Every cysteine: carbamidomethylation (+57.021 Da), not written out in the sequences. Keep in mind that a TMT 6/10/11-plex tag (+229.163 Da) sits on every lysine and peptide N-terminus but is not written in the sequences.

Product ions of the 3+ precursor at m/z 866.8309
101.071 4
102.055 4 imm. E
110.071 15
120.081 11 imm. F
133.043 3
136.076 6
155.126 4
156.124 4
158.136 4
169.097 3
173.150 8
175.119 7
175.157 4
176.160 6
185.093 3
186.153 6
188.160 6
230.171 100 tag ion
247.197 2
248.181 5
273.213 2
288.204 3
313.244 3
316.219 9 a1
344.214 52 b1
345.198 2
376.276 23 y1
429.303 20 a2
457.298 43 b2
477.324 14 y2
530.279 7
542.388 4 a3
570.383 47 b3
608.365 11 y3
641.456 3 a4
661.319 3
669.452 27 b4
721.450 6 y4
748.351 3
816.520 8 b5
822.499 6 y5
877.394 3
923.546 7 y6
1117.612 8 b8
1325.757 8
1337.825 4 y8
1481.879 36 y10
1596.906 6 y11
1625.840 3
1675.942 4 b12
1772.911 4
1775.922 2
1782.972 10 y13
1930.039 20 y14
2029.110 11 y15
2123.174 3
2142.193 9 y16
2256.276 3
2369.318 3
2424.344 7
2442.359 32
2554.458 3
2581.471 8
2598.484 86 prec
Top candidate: NILVFGEDGSGKTTLMTK (0.99)
Mods: only the fixed ones | Molecular formula: C107[13C]12H199N24[15N]3O34S | Theoretical neutral mass: 2597.4707 Da | Intensity explained: 75% | Bond coverage: 14 of 17 | Protein: Cytoplasmic dynein 1 light intermediate chain 2 (DYNC1LI2, O43237) | Residues: 56-73 | Taxon: Homo sapiens | Stretches of unproven order: G6-E7, G9-S10, G11-K12

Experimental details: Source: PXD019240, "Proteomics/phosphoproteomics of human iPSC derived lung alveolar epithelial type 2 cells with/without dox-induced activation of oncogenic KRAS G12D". Organism of origin: Homo sapiens. Digestion was done with trypsin. Measured on Q Exactive HF-X. Fragment peaks have been charge-reduced to 1+ wherever their charge could be determined.